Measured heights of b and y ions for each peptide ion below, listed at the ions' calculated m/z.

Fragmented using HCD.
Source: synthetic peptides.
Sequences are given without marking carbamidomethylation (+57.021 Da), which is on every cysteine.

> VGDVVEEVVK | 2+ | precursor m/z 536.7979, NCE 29
147.1128[999] y1
827.4146[440] b8
246.1812[410] y2
603.3348[350] y5
728.3461[340] b7
926.4829[270] b9
599.3035[140] b6
474.2922[120] y4
345.2496[110] y3
470.2609[20] b5

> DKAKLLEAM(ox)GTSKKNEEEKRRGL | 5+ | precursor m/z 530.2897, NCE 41
565.7993[999] y9++
629.8467[889] y10++
315.2139[879] y5++
816.4429[749] y14++
544.6310[729] y14+++
737.4102[519] y12++
593.6441[410] y15+++
617.3231[370] y16+++
444.2565[340] y7++
693.8942[260] y11++
379.7352[250] y6++
244.1292[240] b2
315.1663[210] b3
491.9426[210] y12+++
660.3373[200] y17+++
787.9341[200] y13++
443.2613[190] b4
556.3453[190] b5
698.0320[180] y18+++
525.6251[150] y13+++
420.2336[130] y10+++
508.7759[120] b9++
889.9625[120] y15++
587.6452[110] b16+++
925.4811[90] y16++
278.6763[80] b5++
435.2582[80] b8++
462.9319[80] y11+++
335.2183[70] b6++
345.2245[60] y3
735.7267[60] y19+++
869.5091[60] b8
399.7396[50] b7++
990.0024[50] y17++
132.1019[40] y1

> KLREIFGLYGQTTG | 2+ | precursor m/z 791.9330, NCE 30
957.5880[999] b8
1120.6514[789] b9
653.3693[779] b11++
787.4825[440] b6
1177.6729[440] b10
1305.7313[430] b11
703.8932[420] b12++
560.8293[350] b9++
177.0870[330] y2
278.1347[310] y3
640.4141[310] b5
479.2976[280] b8++
844.5040[240] b7
589.3400[190] b10++
754.4170[180] b13++
626.2780[140] y6
527.3300[110] b4
406.1932[90] y4
398.2874[80] b3
463.2147[60] y5
1454.7638[40] y13